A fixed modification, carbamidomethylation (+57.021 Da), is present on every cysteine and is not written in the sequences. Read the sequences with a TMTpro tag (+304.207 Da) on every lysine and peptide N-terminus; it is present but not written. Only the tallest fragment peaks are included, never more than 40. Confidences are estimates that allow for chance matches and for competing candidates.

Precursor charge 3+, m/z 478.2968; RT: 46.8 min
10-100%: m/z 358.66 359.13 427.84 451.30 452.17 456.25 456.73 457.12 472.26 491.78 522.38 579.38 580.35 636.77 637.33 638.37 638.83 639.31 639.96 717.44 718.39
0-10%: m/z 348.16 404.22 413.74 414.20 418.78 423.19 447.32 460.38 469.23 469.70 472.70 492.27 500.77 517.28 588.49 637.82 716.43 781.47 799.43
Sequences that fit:
  VIAEHGAK	confident, 99%
Molecular formula: C52[13C]14H111N13[15N]4O17 | Error: -0.6 ppm | Matched intensity: 71% | Bonds covered: 7 of 7 | Protein's organism: Streptomyces formicae | Neutral mass: 1431.869 Da
Interpreted peaks: 451.30 -> y1; 522.38 -> y2; 579.38 -> y3; 716.43 -> y4; 358.66 -> y4++; 423.19 -> y5++; 404.22 -> b1; 517.28 -> b2; 588.49 -> b3; 717.44 -> b4; 427.84 -> b5++; 456.25 -> b6++; 491.78 -> b7++; 418.78 -> b5-H2O++; 447.32 -> b6-H2O++; 472.26 -> p-H2O+++; 452.17 -> y1 isotope; 580.35 -> y3 isotope; 718.39 -> b4 isotope

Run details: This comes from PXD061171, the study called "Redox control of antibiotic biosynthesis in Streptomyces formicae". This sample is of Streptomyces formicae origin. The digestion used trypsin. Instrument and fragmentation method: Orbitrap Eclipse, CID. Fragments were measured at unit resolution, so match them within 0.5 m/z.